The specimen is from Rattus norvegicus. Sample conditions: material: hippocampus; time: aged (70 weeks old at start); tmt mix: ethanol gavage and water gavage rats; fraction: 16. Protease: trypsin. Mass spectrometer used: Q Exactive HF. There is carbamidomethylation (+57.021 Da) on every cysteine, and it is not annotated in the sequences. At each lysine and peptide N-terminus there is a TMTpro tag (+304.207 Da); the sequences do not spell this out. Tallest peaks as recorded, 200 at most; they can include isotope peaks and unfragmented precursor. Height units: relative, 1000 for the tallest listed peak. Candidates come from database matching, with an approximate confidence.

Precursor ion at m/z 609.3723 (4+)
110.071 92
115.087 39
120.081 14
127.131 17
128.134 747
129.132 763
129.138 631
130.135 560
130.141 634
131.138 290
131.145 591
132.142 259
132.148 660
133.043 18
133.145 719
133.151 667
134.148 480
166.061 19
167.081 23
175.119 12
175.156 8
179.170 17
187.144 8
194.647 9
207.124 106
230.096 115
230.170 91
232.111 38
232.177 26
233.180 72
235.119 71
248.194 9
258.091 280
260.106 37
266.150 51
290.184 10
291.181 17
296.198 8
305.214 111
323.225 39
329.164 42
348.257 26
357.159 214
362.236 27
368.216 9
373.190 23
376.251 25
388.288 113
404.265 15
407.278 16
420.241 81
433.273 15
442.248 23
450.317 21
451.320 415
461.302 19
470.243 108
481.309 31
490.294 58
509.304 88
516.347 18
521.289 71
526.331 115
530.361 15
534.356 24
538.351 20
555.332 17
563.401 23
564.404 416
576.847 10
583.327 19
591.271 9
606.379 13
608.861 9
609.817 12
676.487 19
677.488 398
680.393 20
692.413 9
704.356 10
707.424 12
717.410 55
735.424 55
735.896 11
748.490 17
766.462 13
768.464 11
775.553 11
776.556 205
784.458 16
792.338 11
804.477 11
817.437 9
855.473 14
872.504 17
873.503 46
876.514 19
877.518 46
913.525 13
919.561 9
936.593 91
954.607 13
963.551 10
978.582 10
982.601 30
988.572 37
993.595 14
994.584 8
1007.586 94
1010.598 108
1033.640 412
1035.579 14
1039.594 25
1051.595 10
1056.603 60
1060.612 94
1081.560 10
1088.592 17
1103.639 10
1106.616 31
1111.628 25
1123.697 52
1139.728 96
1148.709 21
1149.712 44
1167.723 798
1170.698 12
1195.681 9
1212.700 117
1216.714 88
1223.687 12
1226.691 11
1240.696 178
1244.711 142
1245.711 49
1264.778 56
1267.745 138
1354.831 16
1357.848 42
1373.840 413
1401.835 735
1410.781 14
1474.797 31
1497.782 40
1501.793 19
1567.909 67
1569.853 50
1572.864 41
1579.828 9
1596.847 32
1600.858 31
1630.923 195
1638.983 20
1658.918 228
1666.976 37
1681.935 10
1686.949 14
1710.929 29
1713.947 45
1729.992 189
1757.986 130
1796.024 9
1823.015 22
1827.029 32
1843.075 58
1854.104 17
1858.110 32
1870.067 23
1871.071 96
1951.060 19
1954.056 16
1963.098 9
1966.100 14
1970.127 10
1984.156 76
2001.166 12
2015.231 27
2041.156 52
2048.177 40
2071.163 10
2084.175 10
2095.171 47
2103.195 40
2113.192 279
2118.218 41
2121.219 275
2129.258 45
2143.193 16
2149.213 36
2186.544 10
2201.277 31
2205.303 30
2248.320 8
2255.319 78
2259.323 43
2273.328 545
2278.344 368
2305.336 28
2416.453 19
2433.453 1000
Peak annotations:
110.071	imm(H)
127.131	tag reporter
128.134	tag reporter
129.132	tag reporter
129.138	tag reporter
130.135	tag reporter
130.141	tag reporter
131.138	tag reporter
131.145	tag reporter
132.142	tag reporter
132.148	tag reporter
133.043	imm(C(cam))
133.145	tag reporter
133.151	tag reporter
134.148	tag reporter
305.214	cleaved tag
357.159	int. PCV
373.190	int. CVL
420.241	b1
451.320	y1
470.243	int. PCVL
521.289	b2
564.404	y2
583.327	int. PCVLL
591.271	int. PHPCV
606.379	a3
677.488	y3
692.413	b7-18^2+
704.356	int. PHPCVL
707.424	a4
717.410	b4-18
735.424	b4
748.490	int. TLTK
768.464	int. TKPH
776.556	y4
919.561	y5-17
936.593	y5
1033.640	y6
1139.728	a5
1149.712	b5-18
1167.723	b5
1170.698	y7
1264.778	b6
1267.745	y8
1373.840	a7
1401.835	b7
1630.923	a9
1658.918	b9
1729.992	a10
1757.986	b10
1843.075	a11
1871.071	b11
1984.156	b12
2015.231	y12
Best match: DTLTKPHPCVLLK
Estimated confidence: confident
Other contenders: none
Mods: only the fixed ones
Chemical formula: C92[13C]21H191N21[15N]6O28S
Theoretical neutral mass: 2433.4599 Da
Error: +0.1 ppm
Share of listed intensity explained: 64%
Cleavages seen: 11 of 12
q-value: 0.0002
Taxon: Rattus norvegicus
Neutral mass: 2433.460 Da
Order not fixed by the main ion series: L3-T4